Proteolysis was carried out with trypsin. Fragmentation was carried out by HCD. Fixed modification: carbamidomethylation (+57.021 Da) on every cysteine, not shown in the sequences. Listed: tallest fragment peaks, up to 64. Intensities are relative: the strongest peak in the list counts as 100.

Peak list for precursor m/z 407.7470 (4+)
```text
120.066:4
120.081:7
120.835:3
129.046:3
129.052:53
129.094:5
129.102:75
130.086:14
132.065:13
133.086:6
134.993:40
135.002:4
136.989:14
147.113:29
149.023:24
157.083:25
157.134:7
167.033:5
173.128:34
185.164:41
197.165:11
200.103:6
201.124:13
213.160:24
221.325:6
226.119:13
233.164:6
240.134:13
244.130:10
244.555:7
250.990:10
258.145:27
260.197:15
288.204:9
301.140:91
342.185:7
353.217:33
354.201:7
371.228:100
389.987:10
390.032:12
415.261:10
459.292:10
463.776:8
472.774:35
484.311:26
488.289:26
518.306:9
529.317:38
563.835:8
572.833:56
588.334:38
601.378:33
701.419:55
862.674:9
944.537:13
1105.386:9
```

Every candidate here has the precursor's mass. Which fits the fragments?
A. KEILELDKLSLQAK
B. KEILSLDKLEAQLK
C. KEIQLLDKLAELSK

Answer: B
Per candidate, the matched b and y ions number 6 for A, 14 for B and 3 for C.

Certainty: near certain
Identified fragments: y1 = 147.113, y2 = 260.197, y4 = 459.292, y5 = 588.334, y6 = 701.419, y7++ = 415.261, y8 = 944.537, y8++ = 472.774, y9++ = 529.317, y9+++ = 353.217, y10++ = 572.833, b2 = 258.145, b3 = 371.228, b4 = 484.311, y1-H2O = 129.102, y1-NH3 = 130.086, b2-H2O = 240.134, b3-NH3 = 354.201, int LS-CO = 173.128, int AQ = 200.103, int LS = 201.124, int DK = 244.130